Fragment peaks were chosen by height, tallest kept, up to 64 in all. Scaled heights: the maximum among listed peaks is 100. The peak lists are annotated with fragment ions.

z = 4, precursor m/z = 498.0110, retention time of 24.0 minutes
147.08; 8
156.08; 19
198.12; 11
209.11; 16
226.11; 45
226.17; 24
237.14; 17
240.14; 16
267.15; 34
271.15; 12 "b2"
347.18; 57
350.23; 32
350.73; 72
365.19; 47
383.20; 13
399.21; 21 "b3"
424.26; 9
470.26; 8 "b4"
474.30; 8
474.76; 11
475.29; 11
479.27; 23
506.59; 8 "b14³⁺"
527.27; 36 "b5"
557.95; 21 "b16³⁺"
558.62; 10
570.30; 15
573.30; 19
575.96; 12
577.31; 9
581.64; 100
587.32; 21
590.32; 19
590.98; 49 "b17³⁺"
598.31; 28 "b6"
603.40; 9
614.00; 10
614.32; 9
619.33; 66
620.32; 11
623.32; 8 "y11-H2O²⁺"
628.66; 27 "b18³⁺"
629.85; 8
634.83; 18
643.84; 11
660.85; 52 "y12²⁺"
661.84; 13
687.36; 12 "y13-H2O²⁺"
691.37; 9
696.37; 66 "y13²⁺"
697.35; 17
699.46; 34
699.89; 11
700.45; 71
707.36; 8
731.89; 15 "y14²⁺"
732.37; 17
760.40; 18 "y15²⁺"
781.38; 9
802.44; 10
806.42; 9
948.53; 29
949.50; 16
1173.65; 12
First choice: NRQAGAAGSRMNFRPGVLS
Chance of being right: 99%
Mods: none
Theoretical neutral mass: 1988.0123 Da
Precursor mass error: +1.3 ppm
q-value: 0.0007
Protein match: Inter-alpha-trypsin inhibitor heavy chain H4 (ITIH4, Q14624)
Residues: 648-666
Protein's organism: Homo sapiens
Precursor neutral mass: 1988.015 Da

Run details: Sample origin: Homo sapiens. Healthy donors gave serum before a meal and 3, 5, 7 and 9 h after a meal to follow how microbiota-derived (non-human) peptides in the bloodstream change over time after food intake. Serum peptidomes were searched against a combined human and human-microbiota protein database. Serum mixed with guanidine hydrochloride; peptides separated from proteins by 10 kDa ultrafiltration; desalted on C18 SPE; nano-LC-MS/MS on Q Exactive HF, label-free. Experimental condition: material: blood serum; clinical group: healthy; extract: endogenous peptides (below 10 kDa ultrafiltrate, C18 desalted). Keep in mind that nobody digested this sample with a protease before measuring it. Recorded on Q Exactive HF.